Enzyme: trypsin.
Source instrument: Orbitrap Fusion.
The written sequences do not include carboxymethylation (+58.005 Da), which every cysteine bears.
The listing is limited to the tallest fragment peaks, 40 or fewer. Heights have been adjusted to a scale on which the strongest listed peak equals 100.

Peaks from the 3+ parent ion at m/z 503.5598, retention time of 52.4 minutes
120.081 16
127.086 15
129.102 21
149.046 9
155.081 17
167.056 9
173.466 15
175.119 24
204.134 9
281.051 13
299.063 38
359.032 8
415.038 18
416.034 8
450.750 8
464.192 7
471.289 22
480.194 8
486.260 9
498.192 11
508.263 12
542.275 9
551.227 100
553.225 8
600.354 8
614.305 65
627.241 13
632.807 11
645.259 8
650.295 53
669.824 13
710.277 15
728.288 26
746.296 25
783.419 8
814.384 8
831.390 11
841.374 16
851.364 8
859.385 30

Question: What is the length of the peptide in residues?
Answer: It contains 12 residues.

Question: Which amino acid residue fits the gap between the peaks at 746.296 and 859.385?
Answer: Delta = 113.089; match: leucine or isoleucine (L/I) (residue mass 113.084).

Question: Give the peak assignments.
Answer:
175.12 y1
464.19 y3
551.23 y4
650.30 y5
632.81 y10 2+
645.26 b5
746.30 b6
859.39 b7
498.19 b4-H2O
627.24 b5-H2O
728.29 b6-H2O
841.37 b7-H2O
831.39 a7

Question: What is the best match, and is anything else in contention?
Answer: EDDRETLVSQCR (99%)

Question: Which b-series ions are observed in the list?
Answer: b5, b6 and b7.

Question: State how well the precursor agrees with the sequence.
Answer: Since the calculated m/z is 503.5597, the error works out to +0.2 ppm.

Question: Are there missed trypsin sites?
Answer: The sequence shows 1: after R4.

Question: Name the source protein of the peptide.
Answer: Anillin (ANLN, Q9NQW6), residues 1066 to 1077.